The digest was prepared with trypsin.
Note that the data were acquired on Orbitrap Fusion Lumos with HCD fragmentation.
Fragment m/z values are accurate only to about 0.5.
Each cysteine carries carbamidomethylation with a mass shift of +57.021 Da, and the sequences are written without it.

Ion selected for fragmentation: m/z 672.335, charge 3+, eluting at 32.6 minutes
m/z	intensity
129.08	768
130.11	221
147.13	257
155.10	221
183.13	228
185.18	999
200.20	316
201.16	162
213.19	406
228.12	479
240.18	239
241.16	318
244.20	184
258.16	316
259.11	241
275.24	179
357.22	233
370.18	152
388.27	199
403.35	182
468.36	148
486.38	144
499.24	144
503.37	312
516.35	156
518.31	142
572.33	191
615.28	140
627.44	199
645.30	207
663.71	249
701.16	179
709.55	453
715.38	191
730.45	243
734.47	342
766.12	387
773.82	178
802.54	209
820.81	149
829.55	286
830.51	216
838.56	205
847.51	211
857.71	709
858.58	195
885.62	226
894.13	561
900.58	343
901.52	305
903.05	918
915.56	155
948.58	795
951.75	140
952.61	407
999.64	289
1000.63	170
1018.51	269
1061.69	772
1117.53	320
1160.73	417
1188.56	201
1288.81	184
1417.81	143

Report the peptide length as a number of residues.
17 amino acid residues.

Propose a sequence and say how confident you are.
LNEQIEEEEDAKQALQK - high

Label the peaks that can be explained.
y1-H2O 129.08, y1 147.13, a2 200.20, b2 228.12, y2 275.24, b3 357.22, y3-H2O 370.18, y3 388.27, b10²⁺ 615.28, y11²⁺ 645.30, y12²⁺ 709.55, y6 715.38, y13²⁺ 766.12, y15-H2O²⁺ 885.62, y16²⁺ 951.75, y11 1288.81, y12 1417.81

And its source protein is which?
Uncharacterized protein (A0A913XA20), residues 1344 to 1360.

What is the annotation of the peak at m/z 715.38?
m/z 715.38 corresponds to y6, i.e. the last 6 residues (KQALQK), charge 1+.